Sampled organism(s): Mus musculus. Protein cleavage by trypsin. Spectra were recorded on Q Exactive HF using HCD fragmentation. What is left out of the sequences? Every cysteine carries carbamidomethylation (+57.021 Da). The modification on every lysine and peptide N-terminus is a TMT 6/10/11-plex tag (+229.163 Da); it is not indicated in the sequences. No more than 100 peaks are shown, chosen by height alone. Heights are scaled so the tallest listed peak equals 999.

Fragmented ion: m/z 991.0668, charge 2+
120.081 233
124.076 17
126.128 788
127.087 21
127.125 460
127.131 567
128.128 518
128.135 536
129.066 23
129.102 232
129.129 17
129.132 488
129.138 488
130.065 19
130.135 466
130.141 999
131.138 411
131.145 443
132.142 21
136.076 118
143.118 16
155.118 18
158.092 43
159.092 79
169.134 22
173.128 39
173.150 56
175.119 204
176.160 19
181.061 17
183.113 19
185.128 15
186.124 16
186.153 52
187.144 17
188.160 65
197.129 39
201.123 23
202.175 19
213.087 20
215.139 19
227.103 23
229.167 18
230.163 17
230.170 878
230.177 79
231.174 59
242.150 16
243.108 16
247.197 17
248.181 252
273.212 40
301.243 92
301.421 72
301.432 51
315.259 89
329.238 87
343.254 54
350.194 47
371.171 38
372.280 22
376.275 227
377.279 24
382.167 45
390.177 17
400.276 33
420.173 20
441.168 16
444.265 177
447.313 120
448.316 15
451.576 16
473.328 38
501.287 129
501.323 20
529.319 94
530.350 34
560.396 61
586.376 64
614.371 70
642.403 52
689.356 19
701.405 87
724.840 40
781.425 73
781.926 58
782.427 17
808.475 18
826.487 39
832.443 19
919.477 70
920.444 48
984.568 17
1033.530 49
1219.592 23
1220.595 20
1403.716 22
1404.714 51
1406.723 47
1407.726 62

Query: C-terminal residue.
K, lysine.

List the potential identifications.
VDGISMSFQNLLAK, 0.99

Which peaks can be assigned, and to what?
376.275 y1, 447.313 y2, 560.396 y3, 329.238 b1, 444.265 b2, 501.287 b3, 614.371 b4, 701.405 b5, 832.443 b6, 919.477 b7, 1403.716 b11-H2O, 1404.714 b11-NH3, 301.243 a1, 586.376 a4, 390.177 int. FQN, 120.081 imm(F), 230.170 whole tag, 126.128 tag reporter, 127.125 tag reporter, 127.131 tag reporter, 128.128 tag reporter, 128.135 tag reporter, 129.129 tag reporter, 129.132 tag reporter, 129.138 tag reporter, 130.135 tag reporter, 130.141 tag reporter, 131.138 tag reporter, 131.145 tag reporter, 132.142 tag reporter 13C, 231.174 whole tag 13C, 377.279 y1 13C, 448.316 y2 13C

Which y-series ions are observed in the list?
y1, y2 and y3.

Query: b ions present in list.
b1, b2, b3, b4, b5, b6 and b7.

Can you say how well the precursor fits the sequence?
m/z calculated: 991.0633. Resulting error: +3.6 ppm.

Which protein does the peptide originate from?
AP-3 complex subunit delta-1 (Ap3d1, O54774), residues 1120 to 1133.